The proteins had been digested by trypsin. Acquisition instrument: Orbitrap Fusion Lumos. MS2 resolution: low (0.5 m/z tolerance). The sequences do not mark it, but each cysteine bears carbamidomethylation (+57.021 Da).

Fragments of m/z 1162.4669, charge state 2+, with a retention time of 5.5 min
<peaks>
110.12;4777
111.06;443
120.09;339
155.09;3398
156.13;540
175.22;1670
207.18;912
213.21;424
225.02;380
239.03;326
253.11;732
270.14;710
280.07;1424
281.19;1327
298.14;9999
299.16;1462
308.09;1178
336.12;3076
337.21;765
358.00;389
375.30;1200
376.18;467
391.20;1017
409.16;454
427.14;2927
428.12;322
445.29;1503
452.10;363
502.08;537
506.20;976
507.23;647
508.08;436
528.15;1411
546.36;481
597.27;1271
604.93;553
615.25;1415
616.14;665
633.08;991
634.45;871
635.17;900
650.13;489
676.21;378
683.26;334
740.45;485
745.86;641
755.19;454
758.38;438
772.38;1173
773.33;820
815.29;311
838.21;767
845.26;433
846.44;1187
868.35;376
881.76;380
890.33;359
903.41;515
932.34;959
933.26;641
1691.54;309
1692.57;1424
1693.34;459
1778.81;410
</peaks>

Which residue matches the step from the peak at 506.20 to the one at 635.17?
Delta = 128.97; match: glutamate (E) (residue mass 129.04).

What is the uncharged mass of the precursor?
2322.919 Da, from (m/z − 1.00728) × 2.

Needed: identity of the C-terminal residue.
That is arginine (R).

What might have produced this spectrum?
HCFTSPDYQQQCHEMAER
How sure: high, 99%

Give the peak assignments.
120.09 = imm F; 175.22 = y1; 270.14 = a2; 280.07 = b2-H2O; 298.14 = b2; 375.30 = y3; 427.14 = b3-H2O; 428.12 = b3-H2O M+1; 445.29 = b3; 506.20 = y4; 528.15 = b4-H2O; 546.36 = b4; 615.25 = b5-H2O; 616.14 = b5-H2O M+1; 633.08 = b5 or b10++; 635.17 = y5; 740.45 = y11++; 772.38 = y6; 845.26 = b7; 846.44 = y13++; 932.34 = y7; 933.26 = y7 M+1; 1691.54 = y13; 1778.81 = y14

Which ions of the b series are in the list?
b2, b3, b4 and b7.

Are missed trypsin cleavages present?
No.

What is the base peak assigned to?
The peak at m/z 298.14 comes from b2, that is, the first 2 residues (HC), charge 1+.